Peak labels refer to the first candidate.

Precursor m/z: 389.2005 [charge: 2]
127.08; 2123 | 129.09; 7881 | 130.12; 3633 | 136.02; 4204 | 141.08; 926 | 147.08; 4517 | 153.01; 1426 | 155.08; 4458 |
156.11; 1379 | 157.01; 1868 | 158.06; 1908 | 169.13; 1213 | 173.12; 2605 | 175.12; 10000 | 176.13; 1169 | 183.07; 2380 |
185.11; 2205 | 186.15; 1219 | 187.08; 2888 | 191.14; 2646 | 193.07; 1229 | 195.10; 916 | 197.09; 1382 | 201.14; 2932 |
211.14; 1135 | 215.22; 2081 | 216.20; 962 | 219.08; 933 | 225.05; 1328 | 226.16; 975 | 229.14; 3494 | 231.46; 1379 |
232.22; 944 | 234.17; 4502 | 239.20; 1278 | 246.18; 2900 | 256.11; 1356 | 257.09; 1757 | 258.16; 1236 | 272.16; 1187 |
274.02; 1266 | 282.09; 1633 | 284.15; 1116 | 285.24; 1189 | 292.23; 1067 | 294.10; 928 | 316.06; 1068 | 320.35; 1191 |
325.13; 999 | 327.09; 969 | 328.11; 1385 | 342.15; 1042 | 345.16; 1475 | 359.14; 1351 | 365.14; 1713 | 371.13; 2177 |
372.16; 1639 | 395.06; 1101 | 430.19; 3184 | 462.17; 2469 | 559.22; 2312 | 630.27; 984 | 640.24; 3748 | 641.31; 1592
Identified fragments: 175.12 = y1, 191.14 = a2, 219.08 = b2, 246.18 = y2, 359.14 = y3, 430.19 = y4, 559.22 = y5, 630.27 = y6
Peptide call: M(ox)AEAIAR, almost certain
PTMs: oxidation on M1
Chemical formula: C31H56N10O11S
Calculated monoisotopic mass: 776.3851 Da
Matched intensity: 18%
Protein: Pyrroline-5-carboxylate reductase 3 (Pycr3, Q9DCC4)
Position in protein: 19-25
Observed mass: 776.386 Da

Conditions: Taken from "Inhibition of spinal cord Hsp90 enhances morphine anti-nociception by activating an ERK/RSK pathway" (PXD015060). In terms of species, the sample is from Mus musculus. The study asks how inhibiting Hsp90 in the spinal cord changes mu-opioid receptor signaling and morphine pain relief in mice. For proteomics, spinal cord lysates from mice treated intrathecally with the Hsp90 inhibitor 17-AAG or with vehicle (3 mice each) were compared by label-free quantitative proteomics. The sample: material: spinal cord lysate; extract: SDS-PAGE gel slice, in-gel trypsin digest. Analysis was carried out on Orbitrap Fusion Lumos. The fragment scans are low resolution (about ±0.5 m/z).